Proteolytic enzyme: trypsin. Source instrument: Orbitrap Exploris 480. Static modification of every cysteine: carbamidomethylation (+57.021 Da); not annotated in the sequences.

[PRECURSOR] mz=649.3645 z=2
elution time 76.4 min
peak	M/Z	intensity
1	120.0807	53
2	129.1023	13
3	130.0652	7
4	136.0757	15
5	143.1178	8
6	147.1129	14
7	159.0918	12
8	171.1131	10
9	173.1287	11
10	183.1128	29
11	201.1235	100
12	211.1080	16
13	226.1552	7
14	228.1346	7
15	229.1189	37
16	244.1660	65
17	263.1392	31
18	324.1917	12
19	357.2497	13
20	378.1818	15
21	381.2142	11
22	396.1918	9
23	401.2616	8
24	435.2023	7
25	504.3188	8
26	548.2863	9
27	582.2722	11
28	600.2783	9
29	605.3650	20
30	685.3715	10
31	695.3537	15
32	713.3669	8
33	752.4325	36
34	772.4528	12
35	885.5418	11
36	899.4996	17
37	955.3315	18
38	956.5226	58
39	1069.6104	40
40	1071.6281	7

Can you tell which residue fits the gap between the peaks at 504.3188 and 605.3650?
Subtraction gives 101.0462, which matches the residue mass of threonine (T) (101.0477).

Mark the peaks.
147.1129 y1
244.1660 y2
357.2497 y3
504.3188 y4
605.3650 y5
752.4325 y6
899.4996 y7
956.5226 y8
1069.6104 y9
229.1189 b2
129.1023 y1-H2O
226.1552 y2-H2O
211.1080 b2-H2O
324.1917 b3-H2O
381.2142 b4-H2O
201.1235 a2
143.1178 int LG-CO
171.1131 int LG
378.1818 int FFT-H2O
396.1918 int FFT
120.0807 imm. F

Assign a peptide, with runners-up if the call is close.
EVLGFFTFLPK (secure, 99%)